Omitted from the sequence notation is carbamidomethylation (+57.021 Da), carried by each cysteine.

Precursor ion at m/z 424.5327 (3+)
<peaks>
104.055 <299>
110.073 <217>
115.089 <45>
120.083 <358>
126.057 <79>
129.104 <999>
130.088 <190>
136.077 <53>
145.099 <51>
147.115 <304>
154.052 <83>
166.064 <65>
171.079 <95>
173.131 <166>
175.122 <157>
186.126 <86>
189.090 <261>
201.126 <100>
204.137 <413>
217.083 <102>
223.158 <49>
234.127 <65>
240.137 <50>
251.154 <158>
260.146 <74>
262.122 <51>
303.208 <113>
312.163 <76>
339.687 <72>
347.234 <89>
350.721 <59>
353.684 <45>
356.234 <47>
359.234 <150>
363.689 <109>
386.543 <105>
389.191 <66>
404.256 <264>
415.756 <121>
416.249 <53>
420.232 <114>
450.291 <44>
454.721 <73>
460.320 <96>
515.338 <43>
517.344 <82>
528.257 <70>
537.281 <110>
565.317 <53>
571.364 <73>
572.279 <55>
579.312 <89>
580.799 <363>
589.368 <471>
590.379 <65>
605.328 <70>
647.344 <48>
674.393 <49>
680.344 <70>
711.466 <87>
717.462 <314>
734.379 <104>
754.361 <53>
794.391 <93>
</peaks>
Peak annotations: 175.12 (y1), 450.29 (y3), 565.32 (y4), 680.34 (y5), 794.39 (y6), 454.72 (y7²⁺), 528.26 (y8²⁺), 217.08 (b2), 189.09 (a2), 120.08 (Imm-F)
Likeliest peptide: SEFNNDDFKR [0.99]
Modified residues: none
Molecular formula: C54H78N16O20
Monoisotopic mass: 1270.5578 Da
Error: +14.5 ppm
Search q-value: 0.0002

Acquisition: Sample details: material: bacterial cells; medium: meat simulation medium; time: exponential growth phase. Proteins were subjected to digestion with trypsin. Instrument: Q Exactive HF-X, HCD.